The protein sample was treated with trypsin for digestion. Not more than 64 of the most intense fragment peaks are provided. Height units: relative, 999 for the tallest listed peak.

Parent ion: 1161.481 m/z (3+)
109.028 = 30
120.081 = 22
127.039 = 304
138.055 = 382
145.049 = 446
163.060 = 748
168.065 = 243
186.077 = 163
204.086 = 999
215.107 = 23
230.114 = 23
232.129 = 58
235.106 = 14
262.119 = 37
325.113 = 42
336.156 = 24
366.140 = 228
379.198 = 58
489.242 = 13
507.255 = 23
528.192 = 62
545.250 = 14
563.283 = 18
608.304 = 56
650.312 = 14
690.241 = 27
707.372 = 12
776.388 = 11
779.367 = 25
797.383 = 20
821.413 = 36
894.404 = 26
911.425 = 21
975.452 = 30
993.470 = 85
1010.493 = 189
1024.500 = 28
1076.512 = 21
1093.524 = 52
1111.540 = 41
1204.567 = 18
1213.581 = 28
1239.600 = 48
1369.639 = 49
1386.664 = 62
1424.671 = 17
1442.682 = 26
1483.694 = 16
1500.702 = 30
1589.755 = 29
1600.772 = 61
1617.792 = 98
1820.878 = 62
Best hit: AYTINSFN[Glycan:HexNAc2Hex9]VTQFNV (strong)
Modifications: an N-glycan of composition HexNAc2Hex9 on N8; Elemental formula: C144H224N20O78; Theoretical neutral mass: 3481.4176 Da; Share of listed intensity explained: 63%; Bond coverage: 11 of 13; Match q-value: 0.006; Order not fixed by the main ion series: A1-Y2, I4-N5
Fragment ions:
mz,ion
120.08,immonium F
138.06,HexNAc fragment oxonium
168.07,HexNAc-2H2O oxonium
186.08,HexNAc-H2O oxonium
204.09,HexNAc oxonium
230.11,int(TQ)
232.13,y2
235.11,b2
262.12,int(FN)
336.16,b3
366.14,HexHexNAc oxonium
379.20,y3
489.24,y4-H2O
507.26,y4
528.19,Hex2HexNAc oxonium
563.28,b5
608.30,y5
650.31,b6
707.37,y6
779.37,b7-H2O
797.38,b7
821.41,y7
894.40,b8-NH3
911.43,b8
993.47,b9-NH3
1010.49,b9
1093.52,b10-H2O
1111.54,b10
1239.60,b11
1369.64,b12-NH3
1386.66,b12
1483.69,b13-NH3
1500.70,b13
1617.79,Y0
1820.88,Y1